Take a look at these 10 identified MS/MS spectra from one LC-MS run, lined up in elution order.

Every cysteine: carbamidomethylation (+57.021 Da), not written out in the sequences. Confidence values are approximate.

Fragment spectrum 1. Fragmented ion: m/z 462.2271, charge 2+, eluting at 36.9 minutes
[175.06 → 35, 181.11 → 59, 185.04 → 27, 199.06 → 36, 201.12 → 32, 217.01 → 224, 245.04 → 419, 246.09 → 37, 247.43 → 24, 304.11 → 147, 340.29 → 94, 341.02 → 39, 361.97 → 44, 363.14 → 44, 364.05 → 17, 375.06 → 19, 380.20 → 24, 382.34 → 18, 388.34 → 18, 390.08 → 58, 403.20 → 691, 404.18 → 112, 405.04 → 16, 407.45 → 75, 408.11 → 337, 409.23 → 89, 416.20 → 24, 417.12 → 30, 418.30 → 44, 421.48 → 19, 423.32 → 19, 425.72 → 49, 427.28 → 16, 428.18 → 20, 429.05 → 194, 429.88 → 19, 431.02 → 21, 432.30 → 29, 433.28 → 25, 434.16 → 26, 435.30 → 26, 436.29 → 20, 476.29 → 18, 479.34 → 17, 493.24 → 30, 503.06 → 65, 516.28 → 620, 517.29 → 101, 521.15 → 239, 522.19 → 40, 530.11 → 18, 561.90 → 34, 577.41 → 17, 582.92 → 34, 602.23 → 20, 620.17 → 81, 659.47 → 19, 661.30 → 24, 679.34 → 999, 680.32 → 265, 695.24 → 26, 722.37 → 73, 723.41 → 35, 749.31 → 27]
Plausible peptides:
#1 DEYIVER | confident, 99%
Mods: none; Monoisotopic mass: 922.4396 Da; Backbone bonds with an ion: 5 of 6; From protein: RNA helicase (TCDM_07268, V5BEY7); Protein positions: 413-419; Protein's organism: Trypanosoma cruzi; Residues the ladder does not order: D1-E2
Interpreted peaks: {"175.06": "y1 +R", "304.11": "y2 +E", "403.20": "y3 +V", "516.28": "y4 +I", "679.34": "y5 +Y", "340.29": "y5 2+", "245.04": "b2 +DE", "408.11": "b3 +Y", "521.15": "b4 +I", "620.17": "b5 +V", "749.31": "b6 +E", "661.30": "y5-H2O", "390.08": "b3-H2O", "217.01": "a2", "380.20": "a3", "493.24": "a4", "404.18": "y3 isotope", "409.23": "b3 isotope", "517.29": "y4 isotope", "522.19": "b4 isotope", "680.32": "y5 isotope"}

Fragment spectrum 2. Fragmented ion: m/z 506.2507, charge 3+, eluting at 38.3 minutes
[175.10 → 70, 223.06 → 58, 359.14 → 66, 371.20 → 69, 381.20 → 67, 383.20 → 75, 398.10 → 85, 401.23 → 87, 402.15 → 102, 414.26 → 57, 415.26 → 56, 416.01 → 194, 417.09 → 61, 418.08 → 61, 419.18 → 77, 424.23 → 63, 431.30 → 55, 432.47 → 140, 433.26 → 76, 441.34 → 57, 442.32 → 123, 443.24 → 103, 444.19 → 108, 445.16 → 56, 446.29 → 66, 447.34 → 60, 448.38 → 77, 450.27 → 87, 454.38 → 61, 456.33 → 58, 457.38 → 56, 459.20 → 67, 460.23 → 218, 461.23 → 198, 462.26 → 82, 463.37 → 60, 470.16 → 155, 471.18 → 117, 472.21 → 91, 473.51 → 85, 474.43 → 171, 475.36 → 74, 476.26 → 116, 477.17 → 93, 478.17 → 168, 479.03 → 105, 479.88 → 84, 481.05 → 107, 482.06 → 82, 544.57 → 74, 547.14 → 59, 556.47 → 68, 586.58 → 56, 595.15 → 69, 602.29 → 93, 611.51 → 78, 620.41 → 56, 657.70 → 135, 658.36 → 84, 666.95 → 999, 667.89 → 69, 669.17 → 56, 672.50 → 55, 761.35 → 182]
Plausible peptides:
#1 ALEDVHAAYDGTVR | fairly confident, 90%
Mods: none; Monoisotopic mass: 1515.7318 Da; Backbone bonds with an ion: 5 of 13; From protein: DNA-directed RNA polymerase subunit (TCDM_10424, V5B7G2); Protein positions: 800-813; Protein's organism: Trypanosoma cruzi; Residues the ladder does not order: A1-L2, D4-Y9, G11-V13
Interpreted peaks: {"175.10": "y1 +R", "432.47": "y4 +GTV", "547.14": "y5 +D", "602.29": "y11 2+", "402.15": "y11 3+", "666.95": "y12 2+ +E", "414.26": "y4-H2O", "401.23": "a4"}

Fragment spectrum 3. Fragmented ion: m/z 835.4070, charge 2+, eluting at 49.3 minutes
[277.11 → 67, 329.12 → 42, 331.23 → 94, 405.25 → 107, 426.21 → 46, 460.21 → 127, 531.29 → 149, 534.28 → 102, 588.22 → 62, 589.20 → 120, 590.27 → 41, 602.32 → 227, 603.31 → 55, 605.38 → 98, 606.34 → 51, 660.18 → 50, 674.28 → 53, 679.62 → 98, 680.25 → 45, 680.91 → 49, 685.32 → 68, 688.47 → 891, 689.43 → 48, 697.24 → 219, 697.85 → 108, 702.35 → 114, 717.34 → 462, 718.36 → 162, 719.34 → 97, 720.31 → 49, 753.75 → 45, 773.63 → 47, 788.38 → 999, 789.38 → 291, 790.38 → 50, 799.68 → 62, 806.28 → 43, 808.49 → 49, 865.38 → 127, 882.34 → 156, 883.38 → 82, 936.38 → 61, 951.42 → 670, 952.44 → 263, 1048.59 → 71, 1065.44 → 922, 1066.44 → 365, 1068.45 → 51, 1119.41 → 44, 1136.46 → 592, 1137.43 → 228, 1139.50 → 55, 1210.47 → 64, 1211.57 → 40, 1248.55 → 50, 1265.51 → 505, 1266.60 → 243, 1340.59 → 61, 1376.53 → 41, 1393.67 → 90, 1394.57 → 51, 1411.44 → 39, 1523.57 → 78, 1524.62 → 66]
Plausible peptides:
#1 YLQEANYADAAEALK | confident, 99%
Mods: none; Monoisotopic mass: 1668.7995 Da; Backbone bonds with an ion: 13 of 14; Residues the ladder does not order: A13-L14
Interpreted peaks: {"331.23": "y3 +ALK", "460.21": "y4 +E", "531.29": "y5 +A", "602.32": "y6 +A", "717.34": "y7 +D", "788.38": "y8 +A", "951.42": "y9 +Y", "1065.44": "y10 +N", "1136.46": "y11 +A", "1265.51": "y12 +E", "1393.67": "y13 +Q", "697.24": "y13 2+", "753.75": "y14 2+ +L", "277.11": "b2 +YL", "405.25": "b3 +Q", "534.28": "b4 +E", "605.38": "b5 +A", "719.34": "b6 +N", "882.34": "b7 +Y", "1068.45": "b9 +AD", "1139.50": "b10 +A", "1210.47": "b11 +A", "1523.57": "b14 +EAL", "1048.59": "y10-NH3", "1119.41": "y11-NH3", "1248.55": "y12-NH3", "1376.53": "y13-NH3", "688.47": "y13-H2O 2+", "588.22": "b5-NH3", "702.35": "b6-NH3", "865.38": "b7-NH3", "936.38": "b8-NH3", "603.31": "y6 isotope", "606.34": "b5 isotope", "718.36": "y7 isotope", "720.31": "b6 isotope", "789.38": "y8 isotope", "883.38": "b7 isotope", "952.44": "y9 isotope", "1066.44": "y10 isotope", "1137.43": "y11 isotope", "1211.57": "b11 isotope", "1266.60": "y12 isotope", "1394.57": "y13 isotope", "1524.62": "b14 isotope"}

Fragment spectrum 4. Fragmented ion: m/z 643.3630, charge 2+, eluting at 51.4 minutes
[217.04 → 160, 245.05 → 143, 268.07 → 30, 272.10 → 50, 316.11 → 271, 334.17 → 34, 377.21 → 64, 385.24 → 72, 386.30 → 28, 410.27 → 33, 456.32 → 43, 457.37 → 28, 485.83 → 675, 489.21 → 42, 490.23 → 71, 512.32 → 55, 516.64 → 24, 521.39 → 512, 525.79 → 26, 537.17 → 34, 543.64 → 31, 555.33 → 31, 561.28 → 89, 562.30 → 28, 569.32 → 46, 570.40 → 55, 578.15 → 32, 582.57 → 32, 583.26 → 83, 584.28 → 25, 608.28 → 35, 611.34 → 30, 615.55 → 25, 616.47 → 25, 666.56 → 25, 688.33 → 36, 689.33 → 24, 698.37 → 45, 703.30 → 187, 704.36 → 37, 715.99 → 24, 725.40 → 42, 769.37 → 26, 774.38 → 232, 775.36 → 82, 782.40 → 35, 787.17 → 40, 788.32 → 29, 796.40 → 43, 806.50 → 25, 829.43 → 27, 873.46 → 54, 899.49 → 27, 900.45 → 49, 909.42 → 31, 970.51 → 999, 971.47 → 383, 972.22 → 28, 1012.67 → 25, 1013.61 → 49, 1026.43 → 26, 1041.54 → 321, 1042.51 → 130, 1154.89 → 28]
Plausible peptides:
#1 MLAPVAAAALTEK | confident, 99%
Mods: none; Monoisotopic mass: 1284.7112 Da; Backbone bonds with an ion: 8 of 12; From protein: Zinc knuckle CX2CX3GHX4C domain-containing protein (C4B63_10g458, A0A2V2VRH5); Protein positions: 372-384; Protein's organism: Trypanosoma cruzi; Residues the ladder does not order: M1-L2, T11-K13
Interpreted peaks: {"377.21": "y3 +TEK", "490.23": "y4 +L", "561.28": "y5 +A", "703.30": "y7 +AA", "774.38": "y8 +A", "873.46": "y9 +V", "970.51": "y10 +P", "485.83": "y10 2+", "1041.54": "y11 +A", "521.39": "y11 2+", "245.05": "b2 +ML", "316.11": "b3 +A", "512.32": "b5 +PV", "583.26": "b6 +A", "725.40": "b8 +AA", "796.40": "b9 +A", "909.42": "b10 +L", "217.04": "a2", "385.24": "a4", "555.33": "a6", "562.30": "y5 isotope", "584.28": "b6 isotope", "704.36": "y7 isotope", "775.36": "y8 isotope", "971.47": "y10 isotope", "1042.51": "y11 isotope"}

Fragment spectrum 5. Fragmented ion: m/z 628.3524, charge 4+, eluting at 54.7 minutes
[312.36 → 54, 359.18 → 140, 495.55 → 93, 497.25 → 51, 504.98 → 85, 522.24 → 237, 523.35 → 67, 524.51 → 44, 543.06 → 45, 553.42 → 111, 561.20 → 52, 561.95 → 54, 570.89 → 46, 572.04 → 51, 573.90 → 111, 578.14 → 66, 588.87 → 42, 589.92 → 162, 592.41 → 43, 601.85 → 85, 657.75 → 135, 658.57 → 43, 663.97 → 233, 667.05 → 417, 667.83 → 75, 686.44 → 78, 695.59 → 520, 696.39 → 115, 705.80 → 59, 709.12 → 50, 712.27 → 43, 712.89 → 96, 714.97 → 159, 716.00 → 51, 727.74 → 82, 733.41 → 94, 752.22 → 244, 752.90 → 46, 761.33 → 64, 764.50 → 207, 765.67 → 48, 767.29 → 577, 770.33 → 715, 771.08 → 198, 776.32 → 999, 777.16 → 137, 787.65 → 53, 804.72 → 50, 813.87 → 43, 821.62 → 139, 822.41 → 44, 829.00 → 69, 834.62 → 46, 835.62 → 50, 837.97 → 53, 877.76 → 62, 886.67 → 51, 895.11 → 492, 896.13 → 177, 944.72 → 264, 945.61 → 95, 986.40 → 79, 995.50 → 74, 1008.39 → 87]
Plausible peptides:
#1 AIQELHGSTALGPRPLFVTYALR | confident, 99%
Mods: none; Monoisotopic mass: 2509.3805 Da; Backbone bonds with an ion: 12 of 22; From protein: Polyadenylate-binding protein (TCDM_00069, V5DUJ1); Protein positions: 345-367; Protein's organism: Trypanosoma cruzi; Residues the ladder does not order: A1-I2, E4-S8, P13-L16, A21-R23
Interpreted peaks: {"359.18": "y3 +ALR", "522.24": "y4 +Y", "667.05": "y11 2+", "695.59": "y12 2+ +G", "752.22": "y13 2+ +L", "787.65": "y14 2+ +A", "837.97": "y15 2+ +T", "733.41": "y20 3+", "776.32": "y21 3+ +Q", "1008.39": "b10", "504.98": "b10 2+", "589.92": "b12 2+ +LG", "821.62": "b16 2+", "895.11": "b17 2+ +F", "944.72": "b18 2+ +V", "663.97": "b19 3+ +T", "523.35": "y4 isotope"}

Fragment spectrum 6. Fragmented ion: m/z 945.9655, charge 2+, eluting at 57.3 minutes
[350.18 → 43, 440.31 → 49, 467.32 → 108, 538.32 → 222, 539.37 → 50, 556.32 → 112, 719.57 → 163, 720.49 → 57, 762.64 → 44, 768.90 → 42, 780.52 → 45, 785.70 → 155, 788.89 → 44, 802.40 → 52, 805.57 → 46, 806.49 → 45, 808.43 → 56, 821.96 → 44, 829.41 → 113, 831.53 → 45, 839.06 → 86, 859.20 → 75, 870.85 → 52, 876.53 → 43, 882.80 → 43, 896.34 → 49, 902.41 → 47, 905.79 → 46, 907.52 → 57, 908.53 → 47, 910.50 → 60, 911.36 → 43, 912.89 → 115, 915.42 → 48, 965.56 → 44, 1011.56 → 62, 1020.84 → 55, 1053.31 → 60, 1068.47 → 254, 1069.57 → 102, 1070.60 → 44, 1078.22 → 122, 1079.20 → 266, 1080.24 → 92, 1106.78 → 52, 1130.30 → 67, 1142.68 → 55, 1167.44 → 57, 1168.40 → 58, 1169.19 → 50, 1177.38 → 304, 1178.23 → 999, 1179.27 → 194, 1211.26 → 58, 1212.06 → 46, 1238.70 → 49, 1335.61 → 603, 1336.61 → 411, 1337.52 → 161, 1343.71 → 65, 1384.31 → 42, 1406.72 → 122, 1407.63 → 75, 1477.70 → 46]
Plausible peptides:
#1 GLAATAAPAVGTAEWDDFK | confident, 99%
Mods: none; Monoisotopic mass: 1889.9159 Da; Backbone bonds with an ion: 8 of 18; From protein: Uncharacterized protein (TCDM_02039, V5DPB1); Protein positions: 84-102; Protein's organism: Trypanosoma cruzi; Residues the ladder does not order: G1-T5, A13-K19
Interpreted peaks: {"910.50": "y7", "1011.56": "y8 +T", "1068.47": "y9 +G", "1167.44": "y10 +V", "1238.70": "y11 +A", "1335.61": "y12 +P", "1406.72": "y13 +A", "1477.70": "y14 +A", "556.32": "b7", "467.32": "b6-H2O", "538.32": "b7-H2O", "805.57": "b10-H2O", "539.37": "b7-H2O isotope", "911.36": "y7 isotope", "1069.57": "y9 isotope", "1336.61": "y12 isotope", "1407.63": "y13 isotope"}

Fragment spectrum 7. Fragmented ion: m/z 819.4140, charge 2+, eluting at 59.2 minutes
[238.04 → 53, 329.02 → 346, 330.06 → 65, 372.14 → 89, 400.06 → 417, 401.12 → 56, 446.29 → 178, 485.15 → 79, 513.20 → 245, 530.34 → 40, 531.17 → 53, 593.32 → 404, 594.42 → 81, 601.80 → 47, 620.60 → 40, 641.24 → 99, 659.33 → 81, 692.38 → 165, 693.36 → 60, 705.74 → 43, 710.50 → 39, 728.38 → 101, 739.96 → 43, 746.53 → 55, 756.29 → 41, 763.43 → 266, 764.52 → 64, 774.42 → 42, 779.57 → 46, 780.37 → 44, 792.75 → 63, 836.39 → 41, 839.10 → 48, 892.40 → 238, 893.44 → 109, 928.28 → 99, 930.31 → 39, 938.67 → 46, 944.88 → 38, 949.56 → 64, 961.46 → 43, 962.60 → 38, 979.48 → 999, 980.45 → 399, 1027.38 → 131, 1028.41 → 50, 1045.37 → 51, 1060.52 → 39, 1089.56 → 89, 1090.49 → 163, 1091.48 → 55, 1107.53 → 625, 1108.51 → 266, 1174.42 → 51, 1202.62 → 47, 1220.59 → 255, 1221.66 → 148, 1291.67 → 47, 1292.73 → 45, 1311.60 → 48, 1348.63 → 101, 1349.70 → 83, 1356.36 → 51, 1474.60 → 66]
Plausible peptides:
#1 ECGALQSEAVFSLVK | confident, 99%
Mods: only the fixed ones; Monoisotopic mass: 1636.8131 Da; Backbone bonds with an ion: 10 of 14; From protein: Uncharacterized protein (TCDM_01305, V5BUH4); Protein positions: 414-428; Protein's organism: Trypanosoma cruzi; Residues the ladder does not order: E1-C2, S12-K15
Interpreted peaks: {"446.29": "y4", "593.32": "y5 +F", "692.38": "y6 +V", "763.43": "y7 +A", "892.40": "y8 +E", "979.48": "y9 +S", "1107.53": "y10 +Q", "1220.59": "y11 +L", "1291.67": "y12 +A", "1348.63": "y13 +G", "531.17": "b5", "659.33": "b6 +Q", "1045.37": "b10", "961.46": "y9-H2O", "1089.56": "y10-H2O", "1090.49": "y10-NH3", "1202.62": "y11-H2O", "601.80": "y11-H2O 2+", "329.02": "b3-H2O", "400.06": "b4-H2O", "513.20": "b5-H2O", "641.24": "b6-H2O", "728.38": "b7-H2O", "928.28": "b9-H2O", "1027.38": "b10-H2O", "1174.42": "b11-H2O", "1474.60": "b14-NH3", "401.12": "b4-H2O isotope", "594.42": "y5 isotope", "693.36": "y6 isotope", "764.52": "y7 isotope", "893.44": "y8 isotope", "980.45": "y9 isotope", "1091.48": "y10-NH3 isotope", "1108.51": "y10 isotope", "1221.66": "y11 isotope", "1292.73": "y12 isotope", "1349.70": "y13 isotope"}

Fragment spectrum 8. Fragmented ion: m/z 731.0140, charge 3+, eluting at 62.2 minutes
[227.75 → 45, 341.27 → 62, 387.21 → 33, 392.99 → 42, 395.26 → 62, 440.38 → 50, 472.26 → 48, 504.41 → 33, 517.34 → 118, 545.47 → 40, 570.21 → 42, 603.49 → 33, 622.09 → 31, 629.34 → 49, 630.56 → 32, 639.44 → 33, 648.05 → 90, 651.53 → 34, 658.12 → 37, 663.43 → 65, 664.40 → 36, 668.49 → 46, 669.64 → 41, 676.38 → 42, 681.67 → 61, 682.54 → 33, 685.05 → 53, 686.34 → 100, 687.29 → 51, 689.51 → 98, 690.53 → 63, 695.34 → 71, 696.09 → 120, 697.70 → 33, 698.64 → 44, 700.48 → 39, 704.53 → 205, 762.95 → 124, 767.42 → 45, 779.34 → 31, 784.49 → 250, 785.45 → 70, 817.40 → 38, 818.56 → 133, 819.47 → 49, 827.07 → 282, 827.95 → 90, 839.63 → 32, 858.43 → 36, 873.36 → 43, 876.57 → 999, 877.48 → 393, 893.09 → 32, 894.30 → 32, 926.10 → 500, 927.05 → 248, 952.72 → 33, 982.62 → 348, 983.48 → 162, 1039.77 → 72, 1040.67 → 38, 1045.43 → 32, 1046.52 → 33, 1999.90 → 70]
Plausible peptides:
#1 INLVVQFDMASDADSCLHR | fairly confident, 90%
Mods: only the fixed ones; Monoisotopic mass: 2190.0198 Da; Backbone bonds with an ion: 8 of 18; From protein: RNA helicase (TCDM_04204, V5B1V6); Protein positions: 352-370; Protein's organism: Trypanosoma cruzi; Residues the ladder does not order: D8-D12, A13-R19
Interpreted peaks: {"858.43": "y7", "689.51": "y12 2+", "762.95": "y13 2+ +F", "827.07": "y14 2+ +Q", "876.57": "y15 2+ +V", "926.10": "y16 2+ +V", "982.62": "y17 2+ +L", "1039.77": "y18 2+ +N", "341.27": "b3 +INL", "440.38": "b4 +V", "1999.90": "b18-NH3", "639.44": "a6"}

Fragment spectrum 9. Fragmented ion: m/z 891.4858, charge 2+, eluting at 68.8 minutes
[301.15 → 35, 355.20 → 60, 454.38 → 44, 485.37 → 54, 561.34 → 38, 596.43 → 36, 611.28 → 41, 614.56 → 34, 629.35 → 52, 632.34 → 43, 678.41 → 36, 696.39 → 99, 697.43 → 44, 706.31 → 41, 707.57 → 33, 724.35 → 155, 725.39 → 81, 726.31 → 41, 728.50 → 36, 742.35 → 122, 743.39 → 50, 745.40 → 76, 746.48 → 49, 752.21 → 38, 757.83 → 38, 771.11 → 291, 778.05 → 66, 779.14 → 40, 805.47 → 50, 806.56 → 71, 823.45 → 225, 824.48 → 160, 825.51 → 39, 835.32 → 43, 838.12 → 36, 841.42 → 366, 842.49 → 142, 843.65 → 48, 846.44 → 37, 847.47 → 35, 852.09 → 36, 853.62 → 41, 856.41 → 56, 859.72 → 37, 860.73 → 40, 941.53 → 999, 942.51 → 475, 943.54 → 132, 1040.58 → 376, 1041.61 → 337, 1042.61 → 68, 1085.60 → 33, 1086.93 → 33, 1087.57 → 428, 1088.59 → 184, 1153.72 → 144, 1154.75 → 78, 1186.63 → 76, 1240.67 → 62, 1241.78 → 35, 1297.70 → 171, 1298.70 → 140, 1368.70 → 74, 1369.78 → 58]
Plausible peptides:
#1 DGQIAGSLVPVLADDIAK | confident, 99%
Mods: none; Monoisotopic mass: 1780.9571 Da; Backbone bonds with an ion: 11 of 17; From protein: RRM domain-containing protein (TCDM_00381, V5DU29); Protein positions: 558-575; Protein's organism: Trypanosoma cruzi; Residues the ladder does not order: D1-G2, P10-V11, D14-K18
Interpreted peaks: {"561.34": "y5", "632.34": "y6 +A", "745.40": "y7 +L", "941.53": "y9 +PV", "1040.58": "y10 +V", "1153.72": "y11 +L", "1240.67": "y12 +S", "1297.70": "y13 +G", "1368.70": "y14 +A", "805.47": "y16 2+ +QI", "301.15": "b3 +DGQ", "485.37": "b5 +IA", "629.35": "b7 +GS", "742.35": "b8 +L", "841.42": "b9 +V", "611.28": "b7-H2O", "724.35": "b8-H2O", "823.45": "b9-H2O", "743.39": "b8 isotope", "842.49": "b9 isotope", "942.51": "y9 isotope", "1154.75": "y11 isotope", "1241.78": "y12 isotope", "1298.70": "y13 isotope", "1369.78": "y14 isotope"}

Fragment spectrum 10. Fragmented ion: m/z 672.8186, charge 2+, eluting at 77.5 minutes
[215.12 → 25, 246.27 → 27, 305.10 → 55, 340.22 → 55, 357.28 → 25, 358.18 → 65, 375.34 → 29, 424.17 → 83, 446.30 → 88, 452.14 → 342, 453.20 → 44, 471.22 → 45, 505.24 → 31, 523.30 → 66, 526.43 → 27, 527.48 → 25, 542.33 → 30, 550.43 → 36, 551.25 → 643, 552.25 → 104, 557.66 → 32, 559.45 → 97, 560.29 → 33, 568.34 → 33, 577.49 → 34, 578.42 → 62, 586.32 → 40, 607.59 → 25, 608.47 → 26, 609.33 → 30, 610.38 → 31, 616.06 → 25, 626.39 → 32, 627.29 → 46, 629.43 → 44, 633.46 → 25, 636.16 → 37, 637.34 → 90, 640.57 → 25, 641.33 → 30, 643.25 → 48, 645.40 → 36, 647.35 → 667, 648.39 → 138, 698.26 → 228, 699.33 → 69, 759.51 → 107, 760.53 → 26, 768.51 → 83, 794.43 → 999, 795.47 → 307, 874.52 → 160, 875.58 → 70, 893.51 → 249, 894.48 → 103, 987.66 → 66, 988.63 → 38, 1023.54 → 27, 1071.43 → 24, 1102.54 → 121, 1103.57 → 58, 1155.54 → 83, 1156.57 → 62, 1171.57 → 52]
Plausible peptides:
#1 (+42.01)-M(+15.99)DFVFPEFVR | confident, 99%
Mods: acetylation on the N-terminus and oxidation on M1; Monoisotopic mass: 1343.6220 Da; Backbone bonds with an ion: 7 of 9; From protein: Uncharacterized protein (TCDM_09798, V5BDQ3); Protein positions: 1-10; Protein's organism: Trypanosoma cruzi; Residues the ladder does not order: E7-F8, V9-R10
Interpreted peaks: {"550.43": "y4", "647.35": "y5 +P", "794.43": "y6 +F", "893.51": "y7 +V", "1155.54": "y9 +DF", "578.42": "y9 2+", "305.10": "b2 +(+42.01)-M(+15.99)D", "452.14": "b3 +F", "551.25": "b4 +V", "698.26": "b5 +F", "1071.43": "b8 +PEF", "629.43": "y5-H2O", "1023.54": "y8-NH3", "424.17": "a3", "523.30": "a4", "453.20": "b3 isotope", "552.25": "b4 isotope", "648.39": "y5 isotope", "699.33": "b5 isotope", "795.47": "y6 isotope", "894.48": "y7 isotope", "1156.57": "y9 isotope"}

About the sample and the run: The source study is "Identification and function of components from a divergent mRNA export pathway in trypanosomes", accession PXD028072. This one is from Trypanosoma cruzi Dm28c. Recorded for this sample: strain: Dm28c; treatment: pull-down bait TcSub2. The enzyme used for digestion was trypsin. The data come from LTQ Orbitrap XL ETD. Expect fragment mass errors of up to 0.5 m/z.